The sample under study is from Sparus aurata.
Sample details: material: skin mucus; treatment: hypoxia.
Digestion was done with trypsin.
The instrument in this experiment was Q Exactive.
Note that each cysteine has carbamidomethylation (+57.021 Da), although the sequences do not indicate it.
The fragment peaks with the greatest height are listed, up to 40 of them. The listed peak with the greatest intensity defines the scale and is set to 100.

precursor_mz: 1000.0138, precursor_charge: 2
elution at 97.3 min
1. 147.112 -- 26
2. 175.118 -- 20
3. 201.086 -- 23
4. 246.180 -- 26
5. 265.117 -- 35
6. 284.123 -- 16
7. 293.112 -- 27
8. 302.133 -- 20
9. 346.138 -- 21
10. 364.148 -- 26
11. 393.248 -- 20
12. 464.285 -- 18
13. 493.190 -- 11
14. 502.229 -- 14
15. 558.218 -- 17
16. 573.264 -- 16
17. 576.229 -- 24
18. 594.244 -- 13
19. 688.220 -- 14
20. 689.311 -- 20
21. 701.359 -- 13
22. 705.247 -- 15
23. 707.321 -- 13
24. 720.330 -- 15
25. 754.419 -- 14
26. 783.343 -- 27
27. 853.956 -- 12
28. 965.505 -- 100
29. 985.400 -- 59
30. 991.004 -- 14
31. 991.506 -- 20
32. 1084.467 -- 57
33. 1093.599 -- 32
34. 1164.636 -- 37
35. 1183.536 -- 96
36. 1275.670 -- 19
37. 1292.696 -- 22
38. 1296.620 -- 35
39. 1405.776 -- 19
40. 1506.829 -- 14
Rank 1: EYAETLQAKPEFQAFVK
Posterior probability: 0.99
Formula: C93H139N21O28
Mass error: +1.6 ppm
Cleavages seen: 12 of 16
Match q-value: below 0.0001
Source protein: Apolipoprotein A-II (apoa2, A0A671WM58)
Residues: 106-122
Organism: Sparus aurata
Measured neutral mass: 1998.013 Da
Order not shown by the fragments: E1-Y2, P10-Q13
Ions assigned:
- 147.112: y1
- 201.086: internal-AE
- 246.180: y2
- 265.117: a2
- 284.123: internal-AET-H2O
- 293.112: b2
- 302.133: internal-AET
- 346.138: b3-H2O
- 364.148: b3
- 393.248: y3
- 464.285: y4
- 493.190: b4
- 502.229: internal-PEFQ
- 573.264: internal-PEFQA
- 576.229: b5-H2O
- 594.244: b5
- 689.311: b6-H2O
- 707.321: b6
- 720.330: internal-PEFQAF
- 853.956: y15^2
- 965.505: y8
- 991.004: parent-H2O^2
- 991.506: parent-H2O^2 13C
- 1093.599: y9
- 1164.636: y10
- 1275.670: y11-NH3
- 1292.696: y11
- 1405.776: y12
- 1506.829: y13
Likely co-fragmented peptide: TDMDNQIVVSDYAQMDR, charge 2, m/z 1000.94; its peaks: y1 175.118, b6 705.247, y6 783.343, y8 985.400, y9 1084.467, y10 1183.536, y11 1296.620